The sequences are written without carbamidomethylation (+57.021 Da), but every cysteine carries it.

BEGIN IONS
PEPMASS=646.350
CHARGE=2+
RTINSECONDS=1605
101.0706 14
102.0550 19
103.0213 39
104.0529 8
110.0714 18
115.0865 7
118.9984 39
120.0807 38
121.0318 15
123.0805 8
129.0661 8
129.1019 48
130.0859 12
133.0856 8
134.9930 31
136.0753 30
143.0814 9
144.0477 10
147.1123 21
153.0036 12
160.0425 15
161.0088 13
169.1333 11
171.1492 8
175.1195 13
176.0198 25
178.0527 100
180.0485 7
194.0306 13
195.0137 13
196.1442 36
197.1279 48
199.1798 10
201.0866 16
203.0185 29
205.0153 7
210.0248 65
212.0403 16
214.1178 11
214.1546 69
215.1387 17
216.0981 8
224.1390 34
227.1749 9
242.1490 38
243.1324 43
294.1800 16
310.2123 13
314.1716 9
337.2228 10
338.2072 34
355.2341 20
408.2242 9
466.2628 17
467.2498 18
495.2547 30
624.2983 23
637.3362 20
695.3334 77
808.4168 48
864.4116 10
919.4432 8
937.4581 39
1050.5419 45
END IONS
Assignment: QLLEIAESNFK
How sure: 0.99
Modified residues: none
Formula: C58H94N14O19
Calculated monoisotopic mass: 1290.6820 Da
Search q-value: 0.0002
Precursor neutral mass: 1290.685 Da
Fragment ions:
ion	m/z
a1	101.0706
immonium E	102.0550
immonium F	120.0807
y1-H2O	129.1019
y1-NH3	130.0859
y1	147.1123
LL-CO internal	199.1798
AE internal	201.0866
a2	214.1546
LE-CO internal	215.1387
b2-H2O	224.1390
LL internal	227.1749
b2	242.1490
LE internal	243.1324
y2	294.1800
EIA internal	314.1716
b3-H2O	337.2228
b3-NH3	338.2072
b3	355.2341
y3	408.2242
b4-H2O	466.2628
b4-NH3	467.2498
y4	495.2547
y5	624.2983
prec-H2O²⁺	637.3362
y6	695.3334
y7	808.4168
y8-H2O	919.4432
y8	937.4581
y9	1050.5419

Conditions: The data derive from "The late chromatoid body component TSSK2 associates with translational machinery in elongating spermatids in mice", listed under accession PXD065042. Sample from Mus musculus. Testis lysate in 1% Triton X-100; co-IP with anti-TSSK2 or mouse IgG on Protein G Dynabeads; on-bead digestion; nano-LC C18 40 min gradient; Q Exactive HF DDA top-10 HCD; Mascot/Proteome Discoverer search. Recorded for this sample: strain: C57BL/6; material: testis lysate; treatment: anti-TSSK2 immunoprecipitation; extract: co-immunoprecipitation on Protein G beads. The protease used was trypsin. Instrument and fragmentation method: Q Exactive HF, HCD.